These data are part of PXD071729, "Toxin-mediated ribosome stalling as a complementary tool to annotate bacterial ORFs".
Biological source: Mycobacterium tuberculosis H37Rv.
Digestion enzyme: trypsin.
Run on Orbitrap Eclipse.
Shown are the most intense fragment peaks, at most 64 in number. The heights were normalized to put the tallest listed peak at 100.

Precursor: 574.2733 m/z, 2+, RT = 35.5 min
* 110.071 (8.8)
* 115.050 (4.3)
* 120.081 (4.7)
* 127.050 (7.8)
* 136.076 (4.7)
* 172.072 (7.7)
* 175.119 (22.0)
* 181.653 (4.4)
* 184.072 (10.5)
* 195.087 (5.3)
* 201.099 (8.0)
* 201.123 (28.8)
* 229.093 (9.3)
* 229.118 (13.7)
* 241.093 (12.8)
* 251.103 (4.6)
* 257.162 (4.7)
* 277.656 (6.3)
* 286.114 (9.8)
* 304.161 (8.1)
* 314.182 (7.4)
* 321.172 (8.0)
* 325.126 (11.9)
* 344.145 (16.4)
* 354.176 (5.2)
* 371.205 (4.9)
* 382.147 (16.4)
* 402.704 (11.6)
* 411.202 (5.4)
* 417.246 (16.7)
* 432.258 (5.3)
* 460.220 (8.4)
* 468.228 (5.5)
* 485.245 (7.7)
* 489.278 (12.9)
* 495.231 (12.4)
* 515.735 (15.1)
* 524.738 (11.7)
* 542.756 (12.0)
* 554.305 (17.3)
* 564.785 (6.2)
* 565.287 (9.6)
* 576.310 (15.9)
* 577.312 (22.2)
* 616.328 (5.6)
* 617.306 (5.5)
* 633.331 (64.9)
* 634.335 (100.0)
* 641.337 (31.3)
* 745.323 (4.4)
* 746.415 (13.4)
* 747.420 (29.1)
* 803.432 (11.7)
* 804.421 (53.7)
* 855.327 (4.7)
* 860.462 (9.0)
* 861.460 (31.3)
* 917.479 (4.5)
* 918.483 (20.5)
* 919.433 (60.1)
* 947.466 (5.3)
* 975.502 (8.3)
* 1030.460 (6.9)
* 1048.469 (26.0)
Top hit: VEDYSHIER
Conf.: near certain
Molecular formula: C49H74N14O18 | Protein match: Anthranilate synthase component 1 (trpE, P9WFX3) | Protein positions: 374-382 | Species: Mycobacterium tuberculosis
Peak labels: 110.071 -> imm. H; 136.076 -> imm. Y; 175.119 -> y(1); 201.123 -> a(2); 229.118 -> b(2); 277.656 -> y(4)++; 304.161 -> y(2); 321.172 -> y(5)++; 344.145 -> b(3); 402.704 -> y(6)++; 417.246 -> y(3); 460.220 -> y(7)++; 515.735 -> y(8)-H2O++; 524.738 -> y(8)++; 554.305 -> y(4); 641.337 -> y(5); 919.433 -> y(7); 1030.460 -> y(8)-H2O; 1048.469 -> y(8)